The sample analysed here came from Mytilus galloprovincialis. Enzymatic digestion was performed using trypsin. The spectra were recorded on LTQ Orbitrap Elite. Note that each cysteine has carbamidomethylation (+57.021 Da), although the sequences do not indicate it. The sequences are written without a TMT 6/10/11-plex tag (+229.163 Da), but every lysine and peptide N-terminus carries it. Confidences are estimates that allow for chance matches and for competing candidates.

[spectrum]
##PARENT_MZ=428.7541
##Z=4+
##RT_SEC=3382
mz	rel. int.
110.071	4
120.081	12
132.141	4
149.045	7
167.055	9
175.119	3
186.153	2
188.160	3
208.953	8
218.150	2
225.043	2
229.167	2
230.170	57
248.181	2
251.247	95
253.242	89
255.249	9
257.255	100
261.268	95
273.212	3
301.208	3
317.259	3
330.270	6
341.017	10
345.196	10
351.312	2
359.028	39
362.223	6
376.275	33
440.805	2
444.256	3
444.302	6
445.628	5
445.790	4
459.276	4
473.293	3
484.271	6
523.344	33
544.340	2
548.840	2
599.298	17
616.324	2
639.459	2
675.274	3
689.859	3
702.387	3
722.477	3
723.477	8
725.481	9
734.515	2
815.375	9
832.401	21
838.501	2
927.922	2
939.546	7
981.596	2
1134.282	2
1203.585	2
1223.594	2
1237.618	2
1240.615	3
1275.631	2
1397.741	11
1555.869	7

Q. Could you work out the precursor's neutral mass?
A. 1710.987 Da, i.e. (m/z − 1.00728) × 4.

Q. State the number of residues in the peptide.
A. 8 residues.

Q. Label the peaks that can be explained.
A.
- 376.275: y1+
- 523.344: y2+
- 440.805: y3++
- 548.840: y5++
- 345.196: b1+
- 616.324: b3+
- 832.401: b5+
- 484.271: b2-NH3+
- 599.298: b3-NH3+
- 815.375: b5-NH3+
- 120.081: imm(F)
- 230.170: cleaved tag

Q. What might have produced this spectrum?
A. DRDTDKFK
Probability: 99%
Lower-ranked matches: nothing close

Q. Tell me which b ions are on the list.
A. b1, b3 and b5.

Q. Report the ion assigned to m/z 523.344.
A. The ion y2+ accounts for m/z 523.344: the last 2 residues (FK), charge 1+.

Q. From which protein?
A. Eukaryotic translation initiation factor 4H (MGAL_10B006595, A0A8B6C3A0), residues 92 to 99.

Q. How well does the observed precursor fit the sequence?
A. theoretical_mz=428.7541; error=0.0 ppm.